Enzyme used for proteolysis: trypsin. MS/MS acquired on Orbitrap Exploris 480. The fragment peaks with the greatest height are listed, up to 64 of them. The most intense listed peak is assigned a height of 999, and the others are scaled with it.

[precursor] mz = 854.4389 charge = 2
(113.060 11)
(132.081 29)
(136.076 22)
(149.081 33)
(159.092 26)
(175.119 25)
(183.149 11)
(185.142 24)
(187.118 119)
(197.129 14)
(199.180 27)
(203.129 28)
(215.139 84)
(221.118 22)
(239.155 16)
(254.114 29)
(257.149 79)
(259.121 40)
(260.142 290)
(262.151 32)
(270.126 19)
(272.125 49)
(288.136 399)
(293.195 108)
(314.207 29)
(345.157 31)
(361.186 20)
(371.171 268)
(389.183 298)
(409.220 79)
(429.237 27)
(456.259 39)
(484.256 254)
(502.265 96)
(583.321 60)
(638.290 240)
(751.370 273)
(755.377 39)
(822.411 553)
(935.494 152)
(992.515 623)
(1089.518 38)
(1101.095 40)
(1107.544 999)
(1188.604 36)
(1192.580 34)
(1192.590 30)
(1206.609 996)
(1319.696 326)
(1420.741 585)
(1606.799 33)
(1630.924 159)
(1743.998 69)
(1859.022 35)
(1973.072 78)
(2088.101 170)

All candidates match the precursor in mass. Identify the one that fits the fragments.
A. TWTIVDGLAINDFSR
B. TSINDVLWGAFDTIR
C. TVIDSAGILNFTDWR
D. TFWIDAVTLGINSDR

A fits best.

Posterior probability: 0.99
Annotated peaks:
- imm. W, 159.09
- y_1, 175.12
- int. TI-H2O, 197.13
- int. TI, 215.14
- a_2, 260.14
- y_2, 262.15
- b_2-H2O, 270.13
- int. VDG, 272.13
- b_2, 288.14
- int. TIV, 314.21
- a_3, 361.19
- b_3-H2O, 371.17
- b_3, 389.18
- y_3, 409.22
- int. TIVD, 429.24
- b_4-H2O, 484.26
- b_4, 502.27
- b_5-H2O, 583.32
- y_5, 638.29
- y_6, 751.37
- b_7-H2O, 755.38
- y_7, 822.41
- y_8, 935.49
- y_9, 992.52
- y_10, 1107.54
- y_11-H2O, 1188.60
- y_11, 1206.61
- y_12, 1319.70
- y_13, 1420.74